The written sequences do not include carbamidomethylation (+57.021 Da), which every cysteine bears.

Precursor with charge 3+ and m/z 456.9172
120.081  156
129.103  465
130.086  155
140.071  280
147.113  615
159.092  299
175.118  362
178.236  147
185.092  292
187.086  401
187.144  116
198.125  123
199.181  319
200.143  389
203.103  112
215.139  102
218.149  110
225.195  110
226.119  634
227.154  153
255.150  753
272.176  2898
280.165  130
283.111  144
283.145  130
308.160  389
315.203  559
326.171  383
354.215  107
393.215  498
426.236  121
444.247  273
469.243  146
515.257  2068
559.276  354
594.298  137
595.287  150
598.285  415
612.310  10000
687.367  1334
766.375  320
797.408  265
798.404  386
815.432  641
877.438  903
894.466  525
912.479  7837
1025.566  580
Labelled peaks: 147.113 is y1 +K | 218.149 is y2 +A | 315.203 is y3 +P | 444.247 is y4 +E | 559.276 is y5 +D | 687.367 is y6 +K | 815.432 is y7 +Q | 912.479 is y8 +P | 1025.566 is y9 +L | 129.103 is y1-H2O | 130.086 is y1-NH3 | 426.236 is y4-H2O | 797.408 is y7-H2O | 798.404 is y7-NH3 | 894.466 is y8-H2O | 326.171 is b3-H2O | 203.103 is a2 | 354.215 is PQK internal | 469.243 is PQKD internal | 598.285 is PQKDE internal
Sequence: ETLLPQKDEPAK
Confidence in the match: 0.99
Modified residues: none; Molecular formula: C60H101N15O21; Calculated mass: 1367.7296 Da; Error: +0.1 ppm; Bond coverage: 9 of 11; From protein: mRNA cap guanine-N(7) methyltransferase (LOC113493284, A0A7E5VFC8); Taxon: Trichoplusia ni; Order taken from the database: E1-L3

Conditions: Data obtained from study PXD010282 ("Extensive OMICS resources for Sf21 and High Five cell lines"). The study's record names Spodoptera frugiperda and Trichoplusia ni. Conditions of this sample: strain: High Five; material: cells; extract: tryptic peptides, high pH reversed-phase prefractionated; method: MaxQuant Andromeda peak list, HCD FTMS. For digestion, trypsin was used. Note that fragments of known charge are reported as if singly charged.